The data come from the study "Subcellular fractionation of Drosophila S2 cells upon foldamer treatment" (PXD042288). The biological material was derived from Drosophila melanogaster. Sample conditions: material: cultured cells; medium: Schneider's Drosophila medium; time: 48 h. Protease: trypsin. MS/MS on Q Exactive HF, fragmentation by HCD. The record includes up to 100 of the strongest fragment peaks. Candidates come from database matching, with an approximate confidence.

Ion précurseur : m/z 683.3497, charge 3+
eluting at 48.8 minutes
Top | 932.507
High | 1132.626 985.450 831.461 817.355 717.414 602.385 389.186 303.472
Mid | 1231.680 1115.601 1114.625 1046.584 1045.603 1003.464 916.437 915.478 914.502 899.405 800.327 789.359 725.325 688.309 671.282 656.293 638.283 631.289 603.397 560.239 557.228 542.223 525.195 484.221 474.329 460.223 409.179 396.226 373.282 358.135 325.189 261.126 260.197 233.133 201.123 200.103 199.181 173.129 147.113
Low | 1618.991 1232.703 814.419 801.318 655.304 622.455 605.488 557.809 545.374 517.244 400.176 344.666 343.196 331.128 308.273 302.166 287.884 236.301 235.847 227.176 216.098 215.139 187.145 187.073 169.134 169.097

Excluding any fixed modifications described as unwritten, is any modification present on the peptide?
Yes. To report: oxidation on M1.

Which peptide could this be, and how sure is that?
M[Oxidation]IQAGNGEVSITNDGATILK (prob. 99%)

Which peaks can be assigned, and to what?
{"y1+": 147.113, "y2+": 260.197, "y3+": 373.282, "y3++": 187.145, "y4+": 474.329, "y5+": 545.374, "y6+": 602.385, "y7+": 717.414, "y8+": 831.461, "y9+": 932.507, "y10+": 1045.603, "y11+": 1132.626, "y12+": 1231.680, "b2+": 261.126, "b3+": 389.186, "b4+": 460.223, "b5+": 517.244, "b6+": 631.289, "b7+": 688.309, "b8+": 817.355, "b10+": 1003.464, "y9-H2O+": 914.502, "y9-NH3+": 915.478, "y11-H2O+": 1114.625, "y11-NH3+": 1115.601, "y11-H2O++": 557.809, "b3-CH4SO+": 325.189, "b4-CH4SO+": 396.226, "b7-NH3+": 671.282, "b8-NH3+": 800.327, "b9-NH3+": 899.405, "b10-H2O+": 985.450, "a2+": 233.133, "a8+": 789.359, "SI-CO internal": 173.129, "GE internal": 187.073, "IL-CO internal": 199.181, "QA internal": 200.103, "SI internal": 201.123, "IT internal": 215.139, "TN internal": 216.098, "IL internal": 227.176, "TND internal": 331.128, "GATI internal": 343.196, "GNGE internal": 358.135}

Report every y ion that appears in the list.
y1, y2, y3, y4, y5, y6, y7, y8, y9, y10, y11 and y12.